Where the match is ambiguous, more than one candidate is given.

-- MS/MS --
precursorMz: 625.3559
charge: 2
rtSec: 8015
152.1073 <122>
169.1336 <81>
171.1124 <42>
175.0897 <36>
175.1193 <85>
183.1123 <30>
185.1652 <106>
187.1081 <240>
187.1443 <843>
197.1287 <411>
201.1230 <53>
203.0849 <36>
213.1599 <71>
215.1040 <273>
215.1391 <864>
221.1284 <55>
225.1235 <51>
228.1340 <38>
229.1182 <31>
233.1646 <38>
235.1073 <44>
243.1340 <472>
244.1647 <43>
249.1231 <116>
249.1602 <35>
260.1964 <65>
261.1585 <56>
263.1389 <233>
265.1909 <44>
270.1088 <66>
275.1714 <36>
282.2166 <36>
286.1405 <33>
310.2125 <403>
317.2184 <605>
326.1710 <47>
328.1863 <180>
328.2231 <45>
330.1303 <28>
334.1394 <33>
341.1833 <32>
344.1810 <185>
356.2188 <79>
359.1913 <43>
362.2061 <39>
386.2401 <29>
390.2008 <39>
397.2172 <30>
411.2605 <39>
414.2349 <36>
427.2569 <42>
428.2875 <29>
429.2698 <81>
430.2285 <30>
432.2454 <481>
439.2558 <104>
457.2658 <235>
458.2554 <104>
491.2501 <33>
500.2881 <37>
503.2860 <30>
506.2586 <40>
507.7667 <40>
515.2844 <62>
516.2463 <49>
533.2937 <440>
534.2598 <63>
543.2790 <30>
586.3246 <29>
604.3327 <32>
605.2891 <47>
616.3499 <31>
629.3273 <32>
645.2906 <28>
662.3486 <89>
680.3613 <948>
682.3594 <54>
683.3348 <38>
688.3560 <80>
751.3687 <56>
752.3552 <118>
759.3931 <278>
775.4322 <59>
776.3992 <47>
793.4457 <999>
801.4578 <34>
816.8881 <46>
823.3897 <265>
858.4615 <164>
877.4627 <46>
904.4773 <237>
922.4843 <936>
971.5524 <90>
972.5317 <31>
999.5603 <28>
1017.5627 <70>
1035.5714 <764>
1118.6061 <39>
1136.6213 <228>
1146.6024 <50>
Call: LTLEIFTN(deam)GIK (confident, 99%)
Modifications: deamidation on N8
Formula: C58H96N12O18
Precursor error: +0.6 ppm
Intensity explained: 71%
Species: Aquifex aeolicus
Fragment assignments:
- int GI, 171.1124
- a2, 187.1443
- b2-H2O, 197.1287
- b2, 215.1391
- int FT-CO, 221.1284
- int LE-H2O, 225.1235
- int IF-CO, 233.1646
- int LE, 243.1340
- int FT, 249.1231
- y2, 260.1964
- int IF, 261.1585
- int N(deam)GI, 286.1405
- b3-H2O, 310.2125
- y3, 317.2184
- int TLE-H2O, 326.1710
- b3, 328.2231
- int TLE, 344.1810
- int LEI, 356.2188
- int IFT, 362.2061
- int EIF, 390.2008
- y4-H2O, 414.2349
- a4, 429.2698
- y4, 432.2454
- b4-H2O, 439.2558
- b4, 457.2658
- int EIFT, 491.2501
- int LEIF, 503.2860
- y5-H2O, 515.2844
- y5, 533.2937
- precursor-H2O^2, 616.3499
- y6-H2O, 662.3486
- y6, 680.3613
- y7-H2O, 775.4322
- y7, 793.4457
- y8-H2O, 904.4773
- y8, 922.4843
- y9-H2O, 1017.5627
- y9, 1035.5714
- y10-H2O, 1118.6061
- y10, 1136.6213

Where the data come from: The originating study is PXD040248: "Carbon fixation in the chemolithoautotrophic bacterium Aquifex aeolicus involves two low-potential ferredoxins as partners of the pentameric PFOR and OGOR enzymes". Organism: Aquifex aeolicus. Recorded for this sample: strain: VF5; material: cells; medium: SME mineral medium with thiosulfate under H2/CO2; time: late exponential phase; extract: total protein extract (5% SDS), S-Trap digestion. Proteolysis was carried out with trypsin. Precursors were fragmented using HCD; instrument: Q Exactive.